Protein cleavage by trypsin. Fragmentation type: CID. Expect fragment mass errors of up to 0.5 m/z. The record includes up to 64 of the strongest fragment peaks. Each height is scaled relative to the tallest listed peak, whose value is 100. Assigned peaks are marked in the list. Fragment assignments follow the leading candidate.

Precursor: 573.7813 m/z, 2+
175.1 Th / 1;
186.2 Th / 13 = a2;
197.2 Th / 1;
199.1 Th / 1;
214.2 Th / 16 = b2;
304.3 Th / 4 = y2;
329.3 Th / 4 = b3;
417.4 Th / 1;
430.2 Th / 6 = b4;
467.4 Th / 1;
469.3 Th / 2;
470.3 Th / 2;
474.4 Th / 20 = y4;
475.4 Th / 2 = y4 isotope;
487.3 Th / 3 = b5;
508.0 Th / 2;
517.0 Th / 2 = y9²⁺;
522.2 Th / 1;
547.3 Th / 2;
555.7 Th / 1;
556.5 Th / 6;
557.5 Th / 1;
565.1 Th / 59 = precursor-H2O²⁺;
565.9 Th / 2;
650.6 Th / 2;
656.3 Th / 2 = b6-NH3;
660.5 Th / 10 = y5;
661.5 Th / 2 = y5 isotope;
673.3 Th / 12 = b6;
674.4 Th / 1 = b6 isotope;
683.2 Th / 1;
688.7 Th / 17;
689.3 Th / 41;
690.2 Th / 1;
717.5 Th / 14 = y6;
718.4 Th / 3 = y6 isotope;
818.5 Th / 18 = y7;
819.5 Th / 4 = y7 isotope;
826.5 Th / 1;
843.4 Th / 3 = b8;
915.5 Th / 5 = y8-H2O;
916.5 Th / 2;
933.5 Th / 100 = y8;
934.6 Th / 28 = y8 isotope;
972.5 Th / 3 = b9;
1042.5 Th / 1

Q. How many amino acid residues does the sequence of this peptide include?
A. Number of residues: 10.

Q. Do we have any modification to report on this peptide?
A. Nope.

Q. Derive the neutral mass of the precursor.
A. Using (m/z − 1.00728) × 2, the mass is 1145.548 Da.

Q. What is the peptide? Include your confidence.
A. NVDTGWGLER
Match confidence: 99%

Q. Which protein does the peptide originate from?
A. Alanine--tRNA ligase (alaS, A0A1M5ZIY5, Butyrivibrio fibrisolvens), residues 224 to 233.